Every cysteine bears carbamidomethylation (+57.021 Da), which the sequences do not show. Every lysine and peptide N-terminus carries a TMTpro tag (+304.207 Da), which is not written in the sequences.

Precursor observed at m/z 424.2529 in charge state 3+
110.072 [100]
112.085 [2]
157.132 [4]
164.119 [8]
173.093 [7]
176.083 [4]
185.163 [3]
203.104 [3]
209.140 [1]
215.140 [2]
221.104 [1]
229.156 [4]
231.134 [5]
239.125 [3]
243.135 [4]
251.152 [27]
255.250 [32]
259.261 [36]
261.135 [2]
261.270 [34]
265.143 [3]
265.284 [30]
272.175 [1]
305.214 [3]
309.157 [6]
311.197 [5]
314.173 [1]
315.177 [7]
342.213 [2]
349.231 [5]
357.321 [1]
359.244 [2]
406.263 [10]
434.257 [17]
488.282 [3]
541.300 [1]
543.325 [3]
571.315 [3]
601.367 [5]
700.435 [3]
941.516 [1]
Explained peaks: 110.07 = H immonium, 305.21 = intact tag, 314.17 = int. IEA, 342.21 = y3-NH3, 359.24 = y3, 406.26 = a1, 434.26 = b1, 488.28 = y4, 543.33 = a2, 571.32 = b2, 601.37 = y5, 700.44 = y6
First choice: EHVIEALR, 99%
Chemical formula: C50[13C]7H96N14[15N]2O16 | Monoisotopic mass: 1269.7366 Da | Bond coverage: 5 of 7 | Residues the ladder does not order: A6-R8

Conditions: Source organism: Cricetulus griseus. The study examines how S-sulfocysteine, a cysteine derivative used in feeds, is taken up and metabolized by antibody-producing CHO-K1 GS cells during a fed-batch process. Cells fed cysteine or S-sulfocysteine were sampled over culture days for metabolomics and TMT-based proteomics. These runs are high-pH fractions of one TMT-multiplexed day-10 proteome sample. Sample conditions: run type: fraction series; strain: CHO-K1 GS; material: cells; extract: tryptic peptides, high pH reversed-phase fraction; fraction: fraction 2. Protease used: trypsin. The mass spectrometer used for acquisition was timsTOF Pro.